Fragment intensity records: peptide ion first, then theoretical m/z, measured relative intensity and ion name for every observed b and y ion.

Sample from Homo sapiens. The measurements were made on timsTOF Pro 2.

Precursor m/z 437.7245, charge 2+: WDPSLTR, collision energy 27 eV
-----
276.1666	67 y2
302.1135	21 b2
389.2507	51 y3
476.2827	528 y4
573.3355	999 y5
688.3624	116 y6
-----

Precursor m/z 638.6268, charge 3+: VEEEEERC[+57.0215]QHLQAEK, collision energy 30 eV
-----
229.1183	380 b2
238.1292	60 y4(2+)
276.1554	100 y2
347.1925	231 y3
358.1609	71 b3
363.2007	263 y6(2+)
475.2511	252 y4
487.2035	27 b4
585.2958	92 y9(2+)
588.3351	299 y5
616.2460	62 b5
649.8171	307 y10(2+)
663.7726	223 b10(2+)
714.3384	263 y11(2+)
720.3146	79 b11(2+)
725.3940	182 y6
778.8597	315 y12(2+)
784.3439	255 b12(2+)
819.8625	157 b13(2+)
843.3810	768 y13(2+)
853.4526	27 y7
884.3838	106 b14(2+)
907.9023	999 y14(2+)
1013.4833	71 y8
1061.4204	122 b8
1169.5844	54 y9
1189.4790	27 b9
-----

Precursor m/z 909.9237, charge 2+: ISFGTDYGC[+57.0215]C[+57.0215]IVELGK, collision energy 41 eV
-----
446.2609	632 y4
818.4440	224 y7
978.4747	714 y8
1198.5594	224 y10
1274.5181	204 b11
1471.6556	999 y13
1615.7131	204 b14
-----

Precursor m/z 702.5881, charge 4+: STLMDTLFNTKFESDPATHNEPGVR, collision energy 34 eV
-----
302.1711	484 b3
404.7067	569 y7(2+)
428.2616	473 y4
433.2115	408 b4
455.2305	236 y8(2+)
490.7491	644 y9(2+)
539.2755	999 y10(2+)
548.2385	817 b5
557.3042	107 y5
596.7889	430 y11(2+)
640.3049	107 y12(2+)
649.2861	150 b6
671.3471	902 y6
704.8262	226 y13(2+)
808.3873	741 b14(2+)
808.4060	516 y7
842.4079	484 y15(2+)
892.9318	215 y16(2+)
909.4387	118 b8
909.4537	559 y8
949.9457	580 b17(2+)
949.9532	322 y17(2+)
980.4908	516 y9
1023.4816	817 b9
1023.4874	107 y18(2+)
1077.5436	774 y10
1080.0294	505 y19(2+)
1188.0668	505 y21(2+)
1253.5870	784 y22(2+)
1279.6025	107 y12
-----

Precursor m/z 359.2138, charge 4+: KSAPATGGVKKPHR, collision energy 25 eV
-----
312.1779	302 y2
384.2242	631 b4
409.2306	723 y3
525.8120	276 y10(2+)
537.3256	315 y4
665.4205	999 y5
-----

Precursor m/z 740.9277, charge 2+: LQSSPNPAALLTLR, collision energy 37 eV
-----
615.4188	833 y5
854.5458	908 y8
1065.6415	999 y10
1152.6736	182 y11
1239.7056	878 y12
-----

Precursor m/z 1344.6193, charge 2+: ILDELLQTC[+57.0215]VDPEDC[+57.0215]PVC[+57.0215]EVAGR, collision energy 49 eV
-----
227.1754	394 b2
232.1404	552 y2
471.2449	131 b4
531.2885	184 y5
691.3192	907 y6
697.4131	999 b6
825.4716	145 b7
887.4404	315 y8
926.5193	618 b8
1162.4979	276 y10
1185.6184	158 b10
1300.6454	145 b11
1388.5933	145 y12
1503.6202	145 y13
-----

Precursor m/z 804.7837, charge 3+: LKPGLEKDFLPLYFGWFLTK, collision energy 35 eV
-----
242.1863	435 b2
248.1605	400 y2
339.2391	53 b3
361.2445	44 y3
449.7447	102 y7(2+)
508.3130	173 y4
514.7924	240 b9(2+)
531.2764	284 y8(2+)
571.3344	289 b10(2+)
619.8608	364 b11(2+)
636.3448	999 y10(2+)
638.3872	129 b6
676.4028	457 b12(2+)
692.8868	44 y11(2+)
694.3923	75 y5
751.4138	360 y6
757.9345	102 b13(2+)
766.4822	178 b7
831.4687	53 b14(2+)
859.9794	44 b15(2+)
881.5091	49 b8
887.9820	218 y14(2+)
898.4822	253 y7
952.5033	235 y15(2+)
1009.0453	142 y16(2+)
1026.5533	49 b17(2+)
1028.5775	44 b9
1037.5560	120 y17(2+)
1061.5455	369 y8
1083.0953	102 b18(2+)
1086.0824	883 y18(2+)
1141.6616	302 b10
1174.6295	253 y9
1271.6823	715 y10
1351.7983	107 b12
1384.7664	182 y11
1531.8348	44 y12
1646.8617	231 y13
-----